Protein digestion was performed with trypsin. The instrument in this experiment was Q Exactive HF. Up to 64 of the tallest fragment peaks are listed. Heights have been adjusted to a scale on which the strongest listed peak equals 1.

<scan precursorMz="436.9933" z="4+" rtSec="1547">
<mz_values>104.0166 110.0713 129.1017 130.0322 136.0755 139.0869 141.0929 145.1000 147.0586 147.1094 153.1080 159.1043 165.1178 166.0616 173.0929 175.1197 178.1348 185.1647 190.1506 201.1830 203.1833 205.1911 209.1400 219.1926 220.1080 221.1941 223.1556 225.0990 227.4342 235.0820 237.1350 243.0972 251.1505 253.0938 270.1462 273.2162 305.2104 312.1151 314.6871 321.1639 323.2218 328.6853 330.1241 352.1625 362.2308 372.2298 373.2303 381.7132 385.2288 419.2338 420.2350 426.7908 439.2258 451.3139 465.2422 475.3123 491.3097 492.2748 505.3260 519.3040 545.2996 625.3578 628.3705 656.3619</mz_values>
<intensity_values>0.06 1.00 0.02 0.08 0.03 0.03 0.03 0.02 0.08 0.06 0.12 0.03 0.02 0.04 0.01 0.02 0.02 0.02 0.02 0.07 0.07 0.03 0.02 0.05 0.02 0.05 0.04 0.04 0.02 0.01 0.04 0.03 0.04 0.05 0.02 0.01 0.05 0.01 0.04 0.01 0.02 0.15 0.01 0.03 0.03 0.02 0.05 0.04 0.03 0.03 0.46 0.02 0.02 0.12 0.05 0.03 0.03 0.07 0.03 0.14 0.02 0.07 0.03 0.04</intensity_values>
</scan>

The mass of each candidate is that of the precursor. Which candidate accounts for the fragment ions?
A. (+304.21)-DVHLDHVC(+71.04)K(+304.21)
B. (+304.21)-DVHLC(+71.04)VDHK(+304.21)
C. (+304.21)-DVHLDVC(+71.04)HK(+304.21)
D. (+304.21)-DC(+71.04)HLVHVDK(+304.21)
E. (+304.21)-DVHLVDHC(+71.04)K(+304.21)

The answer is (+304.21)-DVHLVDHC(+71.04)K(+304.21), option E.

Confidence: probable
Explained peaks:
m/z 451.3139: y1
m/z 625.3578: y2
m/z 381.7132: y3^2
m/z 439.2258: y4^2
m/z 545.2996: y6^2
m/z 420.2350: b1
m/z 519.3040: b2
m/z 656.3619: b3
m/z 328.6853: b3^2
m/z 385.2288: b4^2
m/z 492.2748: b6^2
m/z 491.3097: a2
m/z 628.3705: a3
m/z 209.1400: internal VH-28
m/z 223.1556: internal HL-28
m/z 237.1350: internal VH
m/z 251.1505: internal HL
m/z 465.2422: internal HLVD
m/z 110.0713: immonium H
m/z 305.2104: whole tag